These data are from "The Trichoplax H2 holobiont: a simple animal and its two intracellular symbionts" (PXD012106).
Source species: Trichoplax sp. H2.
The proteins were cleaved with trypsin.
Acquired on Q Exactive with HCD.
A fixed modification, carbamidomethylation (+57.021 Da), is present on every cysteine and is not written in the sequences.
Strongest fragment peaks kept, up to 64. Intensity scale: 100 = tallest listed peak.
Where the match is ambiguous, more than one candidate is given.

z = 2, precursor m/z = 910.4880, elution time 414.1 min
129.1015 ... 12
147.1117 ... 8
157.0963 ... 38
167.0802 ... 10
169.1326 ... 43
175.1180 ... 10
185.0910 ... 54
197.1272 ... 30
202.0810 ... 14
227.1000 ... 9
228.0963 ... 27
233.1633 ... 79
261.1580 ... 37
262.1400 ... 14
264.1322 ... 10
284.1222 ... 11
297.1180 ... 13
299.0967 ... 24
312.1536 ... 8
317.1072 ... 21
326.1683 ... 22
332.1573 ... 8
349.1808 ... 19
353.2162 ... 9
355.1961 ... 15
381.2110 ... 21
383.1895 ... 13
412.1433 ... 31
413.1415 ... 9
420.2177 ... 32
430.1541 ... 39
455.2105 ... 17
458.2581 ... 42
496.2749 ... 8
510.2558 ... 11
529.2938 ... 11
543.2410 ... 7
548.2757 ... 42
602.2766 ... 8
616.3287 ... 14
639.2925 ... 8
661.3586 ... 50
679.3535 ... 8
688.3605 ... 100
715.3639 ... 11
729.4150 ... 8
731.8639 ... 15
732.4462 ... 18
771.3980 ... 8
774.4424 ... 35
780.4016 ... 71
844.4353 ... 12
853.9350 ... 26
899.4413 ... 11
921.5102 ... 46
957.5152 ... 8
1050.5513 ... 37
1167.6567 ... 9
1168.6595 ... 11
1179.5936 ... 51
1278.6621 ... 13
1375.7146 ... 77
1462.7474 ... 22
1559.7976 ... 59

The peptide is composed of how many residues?
16 residues in total.

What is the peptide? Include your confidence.
IFPSPVEEFLLQASSR
Posterior probability: 90%

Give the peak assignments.
internal-PS-CO (157.0963) | internal-PS-H2O (167.0802) | internal-PV-CO (169.1326) | y1 (175.1180) | internal-PS (185.0910) | internal-PV (197.1272) | a2 (233.1633) | b2 (261.1580) | internal-PVE (326.1683) | y3-NH3 (332.1573) | y3 (349.1808) | internal-PSPV (381.2110) | y4 (420.2177) | internal-PVEE (455.2105) | internal-PSPVE (510.2558) | y5 (548.2757) | internal-PVEEF (602.2766) | internal-PSPVEE (639.2925) | y6 (661.3586) | y12-H2O++ (679.3535) | y12++ (688.3605) | internal-PVEEFL (715.3639) | y14-H2O++ (771.3980) | y7 (774.4424) | y14++ (780.4016) | y15++ (853.9350) | b8 (899.4413) | y8 (921.5102) | y9 (1050.5513) | y10 (1179.5936) | y11 (1278.6621) | y12 (1375.7146) | y13 (1462.7474) | y14 (1559.7976)

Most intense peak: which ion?
m/z 688.3605 is due to y12++, that is, the last 12 residues (PVEEFLLQASSR), charge 2+.